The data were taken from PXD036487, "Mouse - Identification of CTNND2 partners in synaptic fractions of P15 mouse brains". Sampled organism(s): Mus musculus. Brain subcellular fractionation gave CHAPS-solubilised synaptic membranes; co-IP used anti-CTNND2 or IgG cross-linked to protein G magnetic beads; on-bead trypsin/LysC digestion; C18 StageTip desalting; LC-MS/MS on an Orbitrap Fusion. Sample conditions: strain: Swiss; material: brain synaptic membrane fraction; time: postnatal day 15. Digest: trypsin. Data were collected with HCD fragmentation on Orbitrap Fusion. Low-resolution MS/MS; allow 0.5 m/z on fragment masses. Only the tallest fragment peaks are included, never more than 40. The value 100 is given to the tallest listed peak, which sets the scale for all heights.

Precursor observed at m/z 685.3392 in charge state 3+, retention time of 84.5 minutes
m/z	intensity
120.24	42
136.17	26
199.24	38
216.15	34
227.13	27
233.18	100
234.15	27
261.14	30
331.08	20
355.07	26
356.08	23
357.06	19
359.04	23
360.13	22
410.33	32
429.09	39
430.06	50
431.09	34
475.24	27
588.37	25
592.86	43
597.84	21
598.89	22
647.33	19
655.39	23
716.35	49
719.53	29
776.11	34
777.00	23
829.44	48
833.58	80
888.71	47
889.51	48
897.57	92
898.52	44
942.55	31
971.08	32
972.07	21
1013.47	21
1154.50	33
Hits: {"LFQDLQDLFDPSRNM(+15.99)AK": 0.99}
PTMs: oxidation on M15
Monoisotopic mass: 2052.9939 Da
Precursor error: +0.9 ppm
Bond coverage: 8 of 16
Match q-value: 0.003
Source protein: Rap guanine nucleotide exchange factor 2 (Rapgef2, Q8CHG7)
Neutral mass: 2052.996 Da
Order taken from the database: L8-D10, P11-K17
Peak identities:
ion	m/z
immonium F	120.24
a_2+	233.18
b_2+	261.14
y_7++	410.33
y_10++	597.84
y_15+++	598.89
y_11++	655.39
y_12++	719.53
y_13++	776.11
y_14++	833.58
y_15++	897.57
y_16++	971.08